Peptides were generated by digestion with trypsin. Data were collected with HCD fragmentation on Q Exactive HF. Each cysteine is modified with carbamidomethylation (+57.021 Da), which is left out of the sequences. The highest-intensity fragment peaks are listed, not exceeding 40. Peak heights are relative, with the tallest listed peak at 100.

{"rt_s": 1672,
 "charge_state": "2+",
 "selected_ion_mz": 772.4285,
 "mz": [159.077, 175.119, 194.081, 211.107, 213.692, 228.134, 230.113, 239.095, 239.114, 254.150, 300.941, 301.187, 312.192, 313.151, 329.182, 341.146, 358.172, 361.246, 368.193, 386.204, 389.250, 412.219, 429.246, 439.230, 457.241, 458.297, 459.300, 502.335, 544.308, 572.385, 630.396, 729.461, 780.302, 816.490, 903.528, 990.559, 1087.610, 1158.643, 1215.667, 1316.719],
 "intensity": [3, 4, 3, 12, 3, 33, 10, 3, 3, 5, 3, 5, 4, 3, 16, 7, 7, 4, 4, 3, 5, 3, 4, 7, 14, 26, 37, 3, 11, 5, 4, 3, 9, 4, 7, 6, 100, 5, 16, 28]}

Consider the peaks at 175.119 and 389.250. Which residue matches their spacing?
It works out to 214.131, which fits lysine (K) with hydroxyisobutyrylation (residue mass 214.132).

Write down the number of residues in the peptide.
The peptide has 14 residues.

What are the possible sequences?
VQTGAPSSSVQIK(hib)R, probability 90%

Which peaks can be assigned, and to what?
1087.610,y9
228.134,b2
1316.719,y12
329.182,b3
1215.667,y11
457.241,b5
211.107,b2-NH3
544.308,y9++
230.113,internal-QT
439.230,b5-H2O
358.172,internal-QTGA
903.528,y7
990.559,y8
389.250,y2
1158.643,y10
301.187,a3
429.246,a5
175.119,y1
630.396,y4
816.490,y6
368.193,b4-H2O
159.077,internal-TG
729.461,y5
313.151,internal-GAPS
502.335,y3
386.204,b4

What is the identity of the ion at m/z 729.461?
At m/z 729.461 the ion is y5, which denotes the last 5 residues (VQIKR), charge 1+.

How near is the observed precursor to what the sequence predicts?
Calc. m/z 772.4256, error +3.8 ppm.

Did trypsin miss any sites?
The peptide contains none.

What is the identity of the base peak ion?
m/z 1087.610 is due to y9, that is, the last 9 residues (PSSSVQIKR), charge 1+.